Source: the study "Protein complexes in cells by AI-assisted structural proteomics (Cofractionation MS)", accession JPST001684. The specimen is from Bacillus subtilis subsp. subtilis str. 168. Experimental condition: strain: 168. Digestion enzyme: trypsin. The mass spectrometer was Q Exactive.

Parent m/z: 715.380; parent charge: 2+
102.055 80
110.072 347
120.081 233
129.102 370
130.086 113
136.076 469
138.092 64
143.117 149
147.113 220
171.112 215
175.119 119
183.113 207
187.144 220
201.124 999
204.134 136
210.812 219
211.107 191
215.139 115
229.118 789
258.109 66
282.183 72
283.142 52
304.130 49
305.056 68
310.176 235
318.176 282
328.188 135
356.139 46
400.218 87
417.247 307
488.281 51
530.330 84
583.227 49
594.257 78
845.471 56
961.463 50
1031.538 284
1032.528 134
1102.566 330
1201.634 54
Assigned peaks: a1 = 102.055, y1-H2O = 129.102, y1-NH3 = 130.086, internal VA-CO = 143.117, y1 = 147.113, internal VA = 171.112, a2 = 201.124, y2 = 204.134, b2-H2O = 211.107, b2 = 229.118, internal AGE = 258.109, b3-H2O = 310.176, y3 = 318.176, b3 = 328.188, y4-NH3 = 400.218, y4 = 417.247, y5 = 530.330, y8 = 845.471, y10 = 1031.538, y11 = 1102.566, y12 = 1201.634
Best match: EVVAGEDSLIVNGK (confident)
Chemical formula: C61H104N16O23; Theoretical neutral mass: 1428.7460 Da; From protein: Glyceraldehyde-3-phosphate dehydrogenase 2 (gapB, O34425); Species: Bacillus subtilis; Order not fixed by the main ion series: E1-V2, G5-E6, D7-L9